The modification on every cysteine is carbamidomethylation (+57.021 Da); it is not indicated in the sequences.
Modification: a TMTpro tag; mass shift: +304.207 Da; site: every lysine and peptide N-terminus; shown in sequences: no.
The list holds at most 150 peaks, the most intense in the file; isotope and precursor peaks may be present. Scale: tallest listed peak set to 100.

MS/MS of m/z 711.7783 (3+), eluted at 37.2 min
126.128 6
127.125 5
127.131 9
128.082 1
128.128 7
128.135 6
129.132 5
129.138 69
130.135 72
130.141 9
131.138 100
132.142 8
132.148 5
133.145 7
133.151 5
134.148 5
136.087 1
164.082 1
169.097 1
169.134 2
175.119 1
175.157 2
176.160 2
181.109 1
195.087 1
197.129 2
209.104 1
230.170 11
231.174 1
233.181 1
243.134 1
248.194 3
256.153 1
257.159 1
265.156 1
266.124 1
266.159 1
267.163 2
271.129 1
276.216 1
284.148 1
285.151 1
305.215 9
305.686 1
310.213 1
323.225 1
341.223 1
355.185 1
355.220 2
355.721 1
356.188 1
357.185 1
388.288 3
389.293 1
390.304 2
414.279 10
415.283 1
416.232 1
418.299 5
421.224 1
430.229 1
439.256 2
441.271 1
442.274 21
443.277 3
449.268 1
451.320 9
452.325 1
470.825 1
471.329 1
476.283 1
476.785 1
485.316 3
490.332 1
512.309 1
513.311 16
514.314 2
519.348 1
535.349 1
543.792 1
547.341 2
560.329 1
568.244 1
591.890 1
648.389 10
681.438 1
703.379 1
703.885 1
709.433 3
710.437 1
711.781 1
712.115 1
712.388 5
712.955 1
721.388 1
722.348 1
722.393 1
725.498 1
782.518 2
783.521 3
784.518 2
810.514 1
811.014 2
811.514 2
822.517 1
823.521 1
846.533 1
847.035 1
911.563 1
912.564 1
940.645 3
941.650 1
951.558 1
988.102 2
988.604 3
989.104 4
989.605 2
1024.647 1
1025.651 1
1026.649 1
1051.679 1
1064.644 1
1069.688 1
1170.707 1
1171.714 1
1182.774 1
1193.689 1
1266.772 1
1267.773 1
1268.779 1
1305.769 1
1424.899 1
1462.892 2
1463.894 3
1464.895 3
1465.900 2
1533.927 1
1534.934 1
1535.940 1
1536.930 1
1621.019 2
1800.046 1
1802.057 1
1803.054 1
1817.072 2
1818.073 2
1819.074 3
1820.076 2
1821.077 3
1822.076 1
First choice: HAPVLELEGKK
Probability correct: 0.99
Close rivals: none
Mods: only the fixed ones
Chemical formula: C79[13C]21H168N18[15N]6O25
Mass error: -0.4 ppm
Share of listed intensity explained: 76%
Bonds covered: 9 of 10
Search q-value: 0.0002
Species: Rattus norvegicus
Annotation: 126.128 = reporter, 127.125 = reporter, 127.131 = reporter, 128.128 = reporter, 128.135 = reporter, 129.132 = reporter, 129.138 = reporter, 130.135 = reporter, 130.141 = reporter, 131.138 = reporter, 132.142 = reporter, 132.148 = reporter, 133.145 = reporter, 133.151 = reporter, 134.148 = reporter, 169.097 = internal AP, 169.134 = internal PV-CO, 197.129 = internal PV, 243.134 = internal LE, 257.159 = b2(2+), 305.215 = whole tag, 305.686 = b3(2+), 310.213 = internal PVL, 355.220 = b4(2+), 355.721 = b4(2+) 13C, 414.279 = a1, 415.283 = a1 13C, 439.256 = internal PVLE, 442.274 = b1, 443.277 = b1 13C, 451.320 = y1, 452.325 = y1 13C, 470.825 = y3(2+), 471.329 = y3(2+) 13C, 476.283 = b6(2+), 476.785 = b6(2+) 13C, 485.316 = a2, 490.332 = internal GK, 513.311 = b2, 514.314 = b2 13C, 535.349 = y4(2+), 591.890 = y5(2+), 681.438 = a4, 709.433 = b4, 710.437 = b4 13C, 711.781 = precursor(3+), 712.115 = precursor(3+) 13C, 811.014 = y9(2+), 811.514 = y9(2+) 13C, 822.517 = b5, 823.521 = b5 13C, 846.533 = y10(2+), 847.035 = y10(2+) 13C, 940.645 = y3, 941.650 = y3 13C, 951.558 = b6, 1051.679 = y4-H2O, 1064.644 = b7, 1069.688 = y4, 1182.774 = y5, 1193.689 = b8, 1424.899 = y7, 1621.019 = y9

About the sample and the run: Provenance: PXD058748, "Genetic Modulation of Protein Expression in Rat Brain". Species sampled: Rattus norvegicus. Recorded for this sample: material: whole brain. The proteins had been digested by trypsin. Instrument and fragmentation method: Orbitrap Fusion, HCD.